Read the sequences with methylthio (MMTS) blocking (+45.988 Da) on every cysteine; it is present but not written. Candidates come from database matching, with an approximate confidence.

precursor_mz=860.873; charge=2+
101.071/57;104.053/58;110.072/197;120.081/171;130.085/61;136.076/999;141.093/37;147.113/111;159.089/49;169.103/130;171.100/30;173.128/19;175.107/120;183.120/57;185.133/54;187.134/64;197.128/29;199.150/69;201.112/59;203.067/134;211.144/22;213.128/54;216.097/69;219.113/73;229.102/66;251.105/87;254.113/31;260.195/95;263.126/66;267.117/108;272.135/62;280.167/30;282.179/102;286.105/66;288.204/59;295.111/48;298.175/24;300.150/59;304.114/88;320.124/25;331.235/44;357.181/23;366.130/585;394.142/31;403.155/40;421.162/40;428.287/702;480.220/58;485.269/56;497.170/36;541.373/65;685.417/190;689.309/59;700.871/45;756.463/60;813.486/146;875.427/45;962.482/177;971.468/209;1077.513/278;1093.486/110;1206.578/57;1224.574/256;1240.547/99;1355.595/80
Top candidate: SDYMFDCGAGSLPALK [secure, 99%]
Chemical formula: C74H113N17O24S3; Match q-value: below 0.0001; Precursor neutral mass: 1719.731 Da
Ions assigned:
ion	m/z
immonium M	104.053
immonium F	120.081
y1-NH3	130.085
immonium Y	136.076
y1	147.113
b2	203.067
LP internal	211.144
AGS internal	216.097
y2	260.195
YM-CO internal	267.117
SLP-H2O internal	280.167
YM internal	295.111
SLP internal	298.175
y3	331.235
b3	366.130
MFD internal	394.142
y4	428.287
b4	497.170
y5	541.373
y7	685.417
y8	756.463
y9	813.486
y10	962.482
y11	1077.513
y12-H2O	1206.578
y12	1224.574

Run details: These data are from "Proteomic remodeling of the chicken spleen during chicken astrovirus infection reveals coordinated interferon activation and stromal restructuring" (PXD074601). The sample is from Gallus gallus. Conditions of this sample: strain: specific-pathogen-free White Leghorn; material: spleen; time: 4 days post-infection. The enzyme used for digestion was trypsin. Run on Q Exactive.